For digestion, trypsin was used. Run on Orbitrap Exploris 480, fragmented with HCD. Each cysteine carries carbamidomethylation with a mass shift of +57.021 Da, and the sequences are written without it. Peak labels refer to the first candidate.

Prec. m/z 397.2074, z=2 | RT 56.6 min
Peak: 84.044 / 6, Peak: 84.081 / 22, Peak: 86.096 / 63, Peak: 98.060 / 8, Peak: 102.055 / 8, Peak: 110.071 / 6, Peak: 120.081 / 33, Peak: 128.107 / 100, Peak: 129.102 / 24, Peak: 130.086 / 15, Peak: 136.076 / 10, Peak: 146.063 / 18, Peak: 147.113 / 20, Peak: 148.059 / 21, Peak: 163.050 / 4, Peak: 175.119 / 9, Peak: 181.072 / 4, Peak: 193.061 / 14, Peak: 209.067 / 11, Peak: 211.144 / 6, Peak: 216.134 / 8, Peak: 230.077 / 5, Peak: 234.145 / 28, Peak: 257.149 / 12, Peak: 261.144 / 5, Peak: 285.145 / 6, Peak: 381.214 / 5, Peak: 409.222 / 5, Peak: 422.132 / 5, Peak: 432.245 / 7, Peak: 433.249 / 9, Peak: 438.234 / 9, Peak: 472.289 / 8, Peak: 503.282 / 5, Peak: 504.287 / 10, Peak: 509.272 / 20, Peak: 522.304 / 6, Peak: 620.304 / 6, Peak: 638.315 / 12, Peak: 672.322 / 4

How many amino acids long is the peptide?
7 residues long.

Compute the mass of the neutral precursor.
The calculation (m/z − 1.00728) × 2 returns 792.400 Da.

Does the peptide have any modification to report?
Yes. On the peptide: acetylation on the N-terminus.

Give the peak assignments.
128.11 → a(1)
86.10 → imm L/I
120.08 → imm F
234.15 → y(2)
129.10 → y(1)-H2O
84.08 → imm K-NH3
147.11 → y(1)
509.27 → y(5)
130.09 → y(1)-NH3
638.32 → y(6)
257.15 → a(2)
438.23 → y(4)
102.06 → imm E
216.13 → y(2)-H2O
285.15 → b(2)
620.30 → y(6)-H2O
84.04 → imm E-H2O
381.21 → y(3)

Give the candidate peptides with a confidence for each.
(+42.01)-LEAGFSK
Probability: 90%
Other contenders: none

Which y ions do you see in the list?
y1, y2, y3, y4, y5 and y6.

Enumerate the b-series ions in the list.
b2.